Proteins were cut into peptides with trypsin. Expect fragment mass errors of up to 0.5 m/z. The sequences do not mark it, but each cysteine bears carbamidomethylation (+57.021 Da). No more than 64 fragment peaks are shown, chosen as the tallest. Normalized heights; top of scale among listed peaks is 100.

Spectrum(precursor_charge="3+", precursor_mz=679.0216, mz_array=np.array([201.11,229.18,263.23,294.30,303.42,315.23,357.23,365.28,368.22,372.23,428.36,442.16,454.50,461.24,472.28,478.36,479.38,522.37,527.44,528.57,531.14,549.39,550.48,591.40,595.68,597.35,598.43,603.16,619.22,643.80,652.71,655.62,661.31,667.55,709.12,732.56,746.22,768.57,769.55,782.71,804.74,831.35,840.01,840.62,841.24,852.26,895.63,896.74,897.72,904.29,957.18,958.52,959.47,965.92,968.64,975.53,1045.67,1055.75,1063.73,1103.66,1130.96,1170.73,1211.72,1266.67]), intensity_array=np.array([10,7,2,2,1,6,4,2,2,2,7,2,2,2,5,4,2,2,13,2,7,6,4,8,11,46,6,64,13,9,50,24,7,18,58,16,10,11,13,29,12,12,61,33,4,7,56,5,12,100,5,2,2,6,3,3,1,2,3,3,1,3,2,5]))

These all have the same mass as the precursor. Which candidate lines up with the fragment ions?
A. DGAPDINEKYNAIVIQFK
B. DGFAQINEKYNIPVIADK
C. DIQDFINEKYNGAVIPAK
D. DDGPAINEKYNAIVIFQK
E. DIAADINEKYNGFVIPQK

Choice C (DIQDFINEKYNGAVIPAK).

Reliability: 99%
Ions assigned:
- a2 or y2-NH3, 201.11
- b2, 229.18
- y3, 315.23
- b3, 357.23
- y4, 428.36
- b4, 472.28
- y5, 527.44
- y5 M+1, 528.57
- y10^2, 531.14
- a5, 591.40
- y11^2, 595.68
- y16^3, 603.16
- b5, 619.22
- y12-H2O^2 or y12-NH3^2, 643.80
- y12^2, 652.71
- y7, 655.62
- y13^2, 709.12
- b6, 732.56
- b13-H2O^2, 746.22
- y8, 769.55
- y14^2, 782.71
- b14^2, 804.74
- y15-H2O^2 or y15-NH3^2, 831.35
- y15^2, 840.01
- y16^2, 904.29
- b8-NH3, 958.52
- b8, 975.53
- b9, 1103.66
- b10, 1266.67